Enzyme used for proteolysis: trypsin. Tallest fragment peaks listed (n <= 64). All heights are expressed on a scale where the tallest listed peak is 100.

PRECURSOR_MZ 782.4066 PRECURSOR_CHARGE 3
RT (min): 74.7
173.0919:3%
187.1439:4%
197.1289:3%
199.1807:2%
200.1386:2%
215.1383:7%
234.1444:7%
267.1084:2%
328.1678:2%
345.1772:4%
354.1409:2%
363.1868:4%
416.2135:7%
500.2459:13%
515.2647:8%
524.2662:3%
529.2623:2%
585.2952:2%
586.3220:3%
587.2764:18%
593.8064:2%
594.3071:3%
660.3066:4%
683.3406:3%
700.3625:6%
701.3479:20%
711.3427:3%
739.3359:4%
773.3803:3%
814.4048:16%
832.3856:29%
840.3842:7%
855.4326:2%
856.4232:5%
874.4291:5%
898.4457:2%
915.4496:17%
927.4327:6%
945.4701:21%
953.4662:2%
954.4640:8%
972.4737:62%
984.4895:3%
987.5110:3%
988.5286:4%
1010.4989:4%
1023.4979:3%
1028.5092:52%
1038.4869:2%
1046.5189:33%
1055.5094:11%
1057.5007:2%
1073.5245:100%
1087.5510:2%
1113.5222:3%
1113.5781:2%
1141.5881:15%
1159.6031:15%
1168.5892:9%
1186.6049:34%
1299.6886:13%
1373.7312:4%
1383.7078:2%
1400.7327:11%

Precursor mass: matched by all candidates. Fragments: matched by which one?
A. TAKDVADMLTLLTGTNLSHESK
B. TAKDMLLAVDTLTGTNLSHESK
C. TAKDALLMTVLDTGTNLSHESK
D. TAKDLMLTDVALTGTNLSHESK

(A)

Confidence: confident, 99%
Peak assignments:
y2 234.1444
y3 363.1868
y4 500.2459
y5 587.2764
y6 700.3625
y7 814.4048
y8 915.4496
y9 972.4737
y10 1073.5245
y11 1186.6049
y11++ 593.8064
y12 1299.6886
y13 1400.7327
b2 173.0919
b4 416.2135
b6 586.3220
b7 701.3479
b8 832.3856
b9 945.4701
b10 1046.5189
b11 1159.6031
b13 1373.7312
y3-H2O 345.1772
y9-H2O 954.4640
y10-H2O 1055.5094
y11-H2O 1168.5892
y11-NH3++ 585.2952
y13-NH3 1383.7078
y21-H2O++ 1113.5781
b7-H2O 683.3406
b10-H2O 1028.5092
b11-H2O 1141.5881
LT-CO internal 187.1439
LT-H2O internal 197.1289
AK internal 200.1386
LT internal 215.1383
HE internal 267.1084
SHE internal 354.1409